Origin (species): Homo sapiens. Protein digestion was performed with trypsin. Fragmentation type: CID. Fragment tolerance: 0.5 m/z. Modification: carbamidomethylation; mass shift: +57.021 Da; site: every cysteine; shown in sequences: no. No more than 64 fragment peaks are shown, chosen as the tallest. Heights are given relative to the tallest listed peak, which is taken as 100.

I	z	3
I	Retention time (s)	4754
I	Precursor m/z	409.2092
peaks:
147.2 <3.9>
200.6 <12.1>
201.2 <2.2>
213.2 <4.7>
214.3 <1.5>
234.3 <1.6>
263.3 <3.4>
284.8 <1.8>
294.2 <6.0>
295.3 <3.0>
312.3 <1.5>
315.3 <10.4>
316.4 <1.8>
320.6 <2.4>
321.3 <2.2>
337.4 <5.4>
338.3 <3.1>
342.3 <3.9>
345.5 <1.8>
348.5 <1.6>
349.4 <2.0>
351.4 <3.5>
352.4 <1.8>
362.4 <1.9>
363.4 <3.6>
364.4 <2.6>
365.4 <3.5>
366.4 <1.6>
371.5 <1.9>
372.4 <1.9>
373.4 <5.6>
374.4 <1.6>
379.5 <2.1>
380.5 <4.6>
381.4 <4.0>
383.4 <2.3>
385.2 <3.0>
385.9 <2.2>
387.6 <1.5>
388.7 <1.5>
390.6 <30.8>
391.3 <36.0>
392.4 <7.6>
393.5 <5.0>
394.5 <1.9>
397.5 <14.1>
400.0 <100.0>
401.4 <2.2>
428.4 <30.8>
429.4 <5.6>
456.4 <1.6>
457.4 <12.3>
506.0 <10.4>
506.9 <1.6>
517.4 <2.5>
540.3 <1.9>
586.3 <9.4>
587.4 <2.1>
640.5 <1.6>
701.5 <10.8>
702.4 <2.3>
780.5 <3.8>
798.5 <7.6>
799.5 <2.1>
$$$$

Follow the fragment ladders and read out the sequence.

The precursor m/z of 409.2092 at charge 3+ translates to a neutral mass of 1224.606 Da.

The y series is read from the C-terminus and starts from water plus a proton (19.018):
y1 147.2: +128.2 = K/Q
y3 457.4: +310.2 = possibly F + Y, or M(+15.99) + Y (order not shown)
y4 586.3: +128.9 = E
y5 701.5: +115.2 = D
y6 798.5: +97.0 = P
From the last y ion to the intact peptide (MH+): 427.1 = residues left unassigned

In the b series, reading runs from the N-terminus and begins at a proton (1.007):
b2 201.2: +200.2 = possibly A + E, or L/I + S, or T + V (order not shown)
b3 315.3: +114.1 = N
b4 428.4: +113.1 = L/I

Partial sequence: [200.2]NLPDE[310.2](K/Q). L = Leu or Ile.

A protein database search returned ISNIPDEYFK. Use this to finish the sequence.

IS accounts for the 200.2 gap (calc. 200.116).
YF accounts for the 310.2 gap (calc. 310.132).
Its calculated mass is 1224.603 Da, and the precursor gives 1224.606.

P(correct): 99%
Identified fragments:
y1: 147.2
b2: 201.2
b5^2: 263.3
b3: 315.3
y5^2: 351.4
y6^2: 400.0
b4: 428.4
b4 iso1: 429.4
y3: 457.4
y4: 586.3
y4 iso1: 587.4
y5: 701.5
y5 iso1: 702.4
y6: 798.5
y6 iso1: 799.5